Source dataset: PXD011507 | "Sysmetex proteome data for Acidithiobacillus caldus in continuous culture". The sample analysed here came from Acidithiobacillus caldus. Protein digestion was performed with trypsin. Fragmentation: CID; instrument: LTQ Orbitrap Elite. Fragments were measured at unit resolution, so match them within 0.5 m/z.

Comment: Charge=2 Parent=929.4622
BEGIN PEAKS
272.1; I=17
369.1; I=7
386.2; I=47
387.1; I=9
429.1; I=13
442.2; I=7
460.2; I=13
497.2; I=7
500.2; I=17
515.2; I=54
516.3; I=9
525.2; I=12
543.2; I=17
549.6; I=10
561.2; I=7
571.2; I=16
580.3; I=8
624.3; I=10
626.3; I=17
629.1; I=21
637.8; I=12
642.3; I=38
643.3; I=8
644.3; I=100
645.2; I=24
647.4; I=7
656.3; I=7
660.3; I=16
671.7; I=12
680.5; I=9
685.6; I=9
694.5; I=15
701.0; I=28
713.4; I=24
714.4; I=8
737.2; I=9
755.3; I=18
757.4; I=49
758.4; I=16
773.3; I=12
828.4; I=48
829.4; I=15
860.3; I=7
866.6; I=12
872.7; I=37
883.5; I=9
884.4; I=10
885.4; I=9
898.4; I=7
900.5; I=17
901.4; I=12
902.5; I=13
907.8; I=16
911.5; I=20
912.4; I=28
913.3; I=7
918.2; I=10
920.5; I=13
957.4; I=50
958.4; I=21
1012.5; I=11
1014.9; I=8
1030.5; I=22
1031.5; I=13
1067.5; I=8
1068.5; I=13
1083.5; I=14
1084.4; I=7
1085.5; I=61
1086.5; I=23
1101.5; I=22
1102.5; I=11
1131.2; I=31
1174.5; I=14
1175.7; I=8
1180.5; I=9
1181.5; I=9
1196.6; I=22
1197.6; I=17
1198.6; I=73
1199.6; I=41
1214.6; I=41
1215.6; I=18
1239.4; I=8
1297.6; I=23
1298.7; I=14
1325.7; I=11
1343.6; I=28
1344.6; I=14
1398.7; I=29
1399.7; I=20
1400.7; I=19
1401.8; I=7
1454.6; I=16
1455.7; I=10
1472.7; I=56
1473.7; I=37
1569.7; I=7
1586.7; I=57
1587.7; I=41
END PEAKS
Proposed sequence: SDSAVTVLQEALEENPR 90%
Modified residues: none
Molecular formula: C77H128N22O31
Calculated mass: 1856.9116 Da
Mass error: -0.9 ppm
Intensity explained: 70%
Bonds covered: 11 of 16
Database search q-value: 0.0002
Protein: Pilus assembly protein FimV (BAE27_00580, A0A1E7YR21)
Protein positions: 547-563
Species: Acidithiobacillus caldus
Neutral mass: 1856.910 Da
Stretches of unproven order: S1-V5, P16-R17
Ions assigned: b3-18 or y2 at 272.1; y3-17 at 369.1; y3 at 386.2; y3 isotope at 387.1; b5-18 at 442.2; b5 at 460.2; y4-18 at 497.2; y4 at 515.2; y4 isotope at 516.3; b6-18 at 543.2; b6 at 561.2; y5-18 at 626.3; b7-18 at 642.3; b7-18 isotope at 643.3; y5 at 644.3; y5 isotope at 645.2; b7 at 660.3; b8-18 at 755.3; y6 at 757.4; y6 isotope at 758.4; b8 at 773.3; y7 at 828.4; y7 isotope at 829.4; b9-18 at 883.5; b9-17 at 884.4; parent-18^2 at 920.5; y8 at 957.4; y8 isotope at 958.4; b10-18 at 1012.5; b10 at 1030.5; b10 isotope at 1031.5; y9-18 at 1067.5; b11-18 at 1083.5; y9 at 1085.5; y9 isotope at 1086.5; b11 at 1101.5; b11 isotope at 1102.5; y10-18 at 1180.5; b12-18 at 1196.6; y10 at 1198.6; y10 isotope at 1199.6; b12 at 1214.6; b12 isotope at 1215.6; y11 at 1297.6; y11 isotope at 1298.7; b13-18 at 1325.7; b13 at 1343.6; b13 isotope at 1344.6; y12 at 1398.7; y12 isotope at 1399.7; b14-18 at 1454.6; b14 at 1472.7; b14 isotope at 1473.7; b15-17 at 1569.7; b15 at 1586.7; b15 isotope at 1587.7